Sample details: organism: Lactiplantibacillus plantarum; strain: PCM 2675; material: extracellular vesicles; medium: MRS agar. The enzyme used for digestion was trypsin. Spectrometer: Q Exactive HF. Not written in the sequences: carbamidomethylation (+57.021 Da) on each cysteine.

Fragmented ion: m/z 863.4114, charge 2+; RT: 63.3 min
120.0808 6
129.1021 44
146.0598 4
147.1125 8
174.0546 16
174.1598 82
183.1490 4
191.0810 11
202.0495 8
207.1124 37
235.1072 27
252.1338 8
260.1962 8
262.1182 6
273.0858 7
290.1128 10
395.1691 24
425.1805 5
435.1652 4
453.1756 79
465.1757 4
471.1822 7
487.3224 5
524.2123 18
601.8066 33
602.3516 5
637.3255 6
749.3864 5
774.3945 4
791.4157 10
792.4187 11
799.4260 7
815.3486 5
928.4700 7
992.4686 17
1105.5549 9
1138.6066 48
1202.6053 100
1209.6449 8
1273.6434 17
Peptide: SFW(diox)APLENM(ox)DQVLK (90%)
Chemical formula: C77H116N18O25S; Calculated monoisotopic mass: 1724.8080 Da; Matched intensity: 71%; Backbone bonds with an ion: 10 of 13; Residues whose order the peaks leave open: S1-F2, E7-N8, Q11-V12
Identified fragments:
ion	m/z
y(1)+ +K	147.11
y(2)+ +L	260.20
y(4)+ +QV	487.32
y(5)+ +D	602.35
y(6)+ +M(ox)	749.39
y(8)+ +EN	992.47
y(9)+ +L	1105.55
y(10)+ +P	1202.61
y(10)++	601.81
y(11)+ +A	1273.64
y(11)++	637.33
b(2)+ +SF	235.11
b(3)+ +W(diox)	453.18
b(4)+ +A	524.21
y(1)-H2O+	129.10
y(7)-CH4SO+	799.43
y(8)-CH4SO+	928.47
y(10)-CH4SO+	1138.61
y(11)-CH4SO+	1209.64
b(3)-H2O+	435.17
a(2)+	207.11
a(3)+	425.18
int W(diox)A-CO	262.12
int W(diox)A	290.11
imm F	120.08